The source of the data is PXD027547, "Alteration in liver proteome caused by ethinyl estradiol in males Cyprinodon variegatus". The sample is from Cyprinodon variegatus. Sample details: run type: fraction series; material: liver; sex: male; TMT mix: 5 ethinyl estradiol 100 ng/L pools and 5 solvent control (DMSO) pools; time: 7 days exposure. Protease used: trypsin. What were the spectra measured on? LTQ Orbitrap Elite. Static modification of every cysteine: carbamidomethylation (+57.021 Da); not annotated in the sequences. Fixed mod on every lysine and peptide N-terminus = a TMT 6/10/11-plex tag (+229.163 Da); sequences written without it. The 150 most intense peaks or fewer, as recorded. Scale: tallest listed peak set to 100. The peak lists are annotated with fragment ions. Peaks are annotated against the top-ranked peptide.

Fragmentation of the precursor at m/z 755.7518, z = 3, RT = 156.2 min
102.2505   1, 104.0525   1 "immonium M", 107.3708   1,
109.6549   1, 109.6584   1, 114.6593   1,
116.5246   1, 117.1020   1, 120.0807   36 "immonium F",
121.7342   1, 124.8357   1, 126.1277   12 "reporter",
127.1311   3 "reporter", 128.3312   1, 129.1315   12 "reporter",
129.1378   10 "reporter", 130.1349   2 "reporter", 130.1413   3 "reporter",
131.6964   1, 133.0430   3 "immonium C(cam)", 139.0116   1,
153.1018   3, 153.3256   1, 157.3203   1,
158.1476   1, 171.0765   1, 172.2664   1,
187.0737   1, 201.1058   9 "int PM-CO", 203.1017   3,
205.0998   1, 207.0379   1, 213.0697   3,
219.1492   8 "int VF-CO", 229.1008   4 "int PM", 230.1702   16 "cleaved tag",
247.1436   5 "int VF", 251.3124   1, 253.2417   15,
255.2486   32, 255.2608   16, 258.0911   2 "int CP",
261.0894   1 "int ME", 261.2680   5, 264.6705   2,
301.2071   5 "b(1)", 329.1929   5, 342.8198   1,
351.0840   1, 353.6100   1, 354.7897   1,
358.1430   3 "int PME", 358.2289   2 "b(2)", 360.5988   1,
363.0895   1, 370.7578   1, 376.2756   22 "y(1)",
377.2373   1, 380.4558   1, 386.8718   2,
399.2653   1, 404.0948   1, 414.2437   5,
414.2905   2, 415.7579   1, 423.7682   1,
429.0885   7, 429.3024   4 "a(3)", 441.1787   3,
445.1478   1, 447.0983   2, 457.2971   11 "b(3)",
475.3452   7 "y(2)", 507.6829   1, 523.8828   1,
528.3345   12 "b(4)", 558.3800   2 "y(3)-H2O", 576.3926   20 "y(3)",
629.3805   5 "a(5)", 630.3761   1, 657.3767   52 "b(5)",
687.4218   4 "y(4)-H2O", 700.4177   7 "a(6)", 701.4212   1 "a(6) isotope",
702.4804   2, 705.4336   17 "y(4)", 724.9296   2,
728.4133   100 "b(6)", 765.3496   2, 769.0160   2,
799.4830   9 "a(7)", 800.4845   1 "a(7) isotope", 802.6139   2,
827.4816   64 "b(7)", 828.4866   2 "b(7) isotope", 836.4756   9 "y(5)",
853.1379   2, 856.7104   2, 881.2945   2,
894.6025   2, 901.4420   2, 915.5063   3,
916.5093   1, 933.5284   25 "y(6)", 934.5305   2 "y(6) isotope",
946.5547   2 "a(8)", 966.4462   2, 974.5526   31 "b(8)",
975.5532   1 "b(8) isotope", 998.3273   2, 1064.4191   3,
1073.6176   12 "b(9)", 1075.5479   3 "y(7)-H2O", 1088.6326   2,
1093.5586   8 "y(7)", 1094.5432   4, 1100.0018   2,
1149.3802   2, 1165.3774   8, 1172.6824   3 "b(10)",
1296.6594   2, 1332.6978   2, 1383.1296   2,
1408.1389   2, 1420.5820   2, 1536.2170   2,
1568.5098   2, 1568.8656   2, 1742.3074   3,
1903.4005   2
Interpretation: AGVAEAVFVVCPMETVK
ID confidence: very high, 99%
PTMs: only the fixed ones | Monoisotopic mass: 2264.2314 Da | Mass error: +0.9 ppm | Matched intensity: 73% | Bond coverage: 16 of 16 | Protein's organism: Cyprinodon variegatus | Termini: one end was not made by the enzyme | Order taken from the database: none